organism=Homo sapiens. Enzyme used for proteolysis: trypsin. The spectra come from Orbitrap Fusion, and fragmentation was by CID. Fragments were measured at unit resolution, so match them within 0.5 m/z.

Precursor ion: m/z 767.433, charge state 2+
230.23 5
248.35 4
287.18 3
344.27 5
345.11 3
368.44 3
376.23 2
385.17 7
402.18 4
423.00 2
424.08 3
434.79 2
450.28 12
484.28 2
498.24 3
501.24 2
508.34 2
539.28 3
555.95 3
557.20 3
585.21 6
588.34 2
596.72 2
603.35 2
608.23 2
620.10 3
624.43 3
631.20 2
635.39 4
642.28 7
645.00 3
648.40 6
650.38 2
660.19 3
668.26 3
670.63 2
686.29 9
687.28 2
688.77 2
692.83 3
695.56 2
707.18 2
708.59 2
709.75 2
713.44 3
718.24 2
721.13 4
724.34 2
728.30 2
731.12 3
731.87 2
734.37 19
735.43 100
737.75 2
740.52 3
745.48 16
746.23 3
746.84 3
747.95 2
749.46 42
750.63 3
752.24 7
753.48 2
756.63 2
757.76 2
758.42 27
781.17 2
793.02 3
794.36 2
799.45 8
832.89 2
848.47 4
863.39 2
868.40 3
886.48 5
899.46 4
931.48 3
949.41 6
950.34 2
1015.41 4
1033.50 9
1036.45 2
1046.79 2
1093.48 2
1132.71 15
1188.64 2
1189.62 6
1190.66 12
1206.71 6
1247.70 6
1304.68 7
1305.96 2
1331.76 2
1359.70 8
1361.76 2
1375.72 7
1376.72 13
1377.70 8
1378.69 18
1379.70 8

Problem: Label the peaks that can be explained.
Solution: {"b1": 287.18, "b2": 344.27, "y3-17": 385.17, "y3": 402.18, "y4-17": 484.28, "b4": 498.24, "y4": 501.24, "b5": 585.21, "y5": 648.40, "b6-18": 668.26, "b6": 686.29, "b6 13C": 687.28, "y6": 735.43, "p-18^2+": 758.42, "b7": 799.45, "y7": 848.47, "b8-18": 868.40, "b8": 886.48, "y8-18": 931.48, "b9": 1033.50, "b10": 1132.71, "b11": 1189.62, "y11": 1190.66, "y12": 1247.70, "b12": 1359.70}

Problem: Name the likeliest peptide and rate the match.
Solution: [TMT6plex]-GGPGSTLSFVGK[Acetyl]R (prob. 0.99)

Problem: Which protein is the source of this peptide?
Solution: Telomerase RNA component interacting RNase (TRIR, Q9BQ61), residues 107 to 119.

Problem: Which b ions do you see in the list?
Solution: b1, b2, b4, b5, b6, b7, b8, b9, b10, b11 and b12.

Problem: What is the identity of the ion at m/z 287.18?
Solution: That's b1 at m/z 287.18, in other words the first residue (G), charge 1+.

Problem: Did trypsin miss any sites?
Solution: No.